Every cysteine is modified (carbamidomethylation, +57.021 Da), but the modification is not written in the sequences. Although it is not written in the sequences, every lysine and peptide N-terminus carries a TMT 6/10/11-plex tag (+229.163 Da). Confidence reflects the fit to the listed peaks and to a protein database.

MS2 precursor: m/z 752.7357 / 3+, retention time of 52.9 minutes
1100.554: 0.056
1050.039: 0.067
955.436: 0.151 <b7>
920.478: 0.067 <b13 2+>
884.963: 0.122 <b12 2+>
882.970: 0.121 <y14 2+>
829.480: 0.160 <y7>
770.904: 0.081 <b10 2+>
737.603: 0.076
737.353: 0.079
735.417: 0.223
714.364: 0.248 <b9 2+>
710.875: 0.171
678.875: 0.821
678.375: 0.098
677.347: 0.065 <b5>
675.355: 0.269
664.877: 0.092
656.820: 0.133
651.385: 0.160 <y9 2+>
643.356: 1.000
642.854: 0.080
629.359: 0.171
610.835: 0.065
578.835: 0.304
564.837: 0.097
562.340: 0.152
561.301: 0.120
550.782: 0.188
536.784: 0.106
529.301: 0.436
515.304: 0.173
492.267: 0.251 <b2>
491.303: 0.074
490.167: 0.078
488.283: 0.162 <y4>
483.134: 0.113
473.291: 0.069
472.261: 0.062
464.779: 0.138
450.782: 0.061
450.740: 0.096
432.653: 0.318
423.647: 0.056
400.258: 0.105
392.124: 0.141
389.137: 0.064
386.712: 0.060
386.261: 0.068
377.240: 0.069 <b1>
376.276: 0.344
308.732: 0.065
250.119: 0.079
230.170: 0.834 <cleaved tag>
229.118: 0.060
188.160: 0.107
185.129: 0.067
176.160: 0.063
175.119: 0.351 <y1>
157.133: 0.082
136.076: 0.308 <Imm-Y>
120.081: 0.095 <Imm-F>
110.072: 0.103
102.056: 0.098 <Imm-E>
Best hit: FDGAGYDKDLVEALER (almost certain, 99%)
Mods: only the fixed ones
Calculated mass: 2255.1840 Da
Error: +0.6 ppm
Share of listed intensity explained: 31%
Backbone bonds with an ion: 9 of 15
Precursor neutral mass: 2255.185 Da
Order taken from the database: G3-G5, Y6-D7, K8-D9, V11-E12, L14-E15

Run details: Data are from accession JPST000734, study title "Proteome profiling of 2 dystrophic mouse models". The sample under study is from Mus musculus. Experimental condition: strain: C57BL/6 background; material: tibialis anterior muscle; health: mixed: healthy and Duchenne muscular dystrophy models; multiplexed genotypes: wild type, mdx, mdx52 (3 mice each); fraction: IEF fraction 23. The digestion used trypsin. Note that the data were acquired on Q Exactive with HCD fragmentation.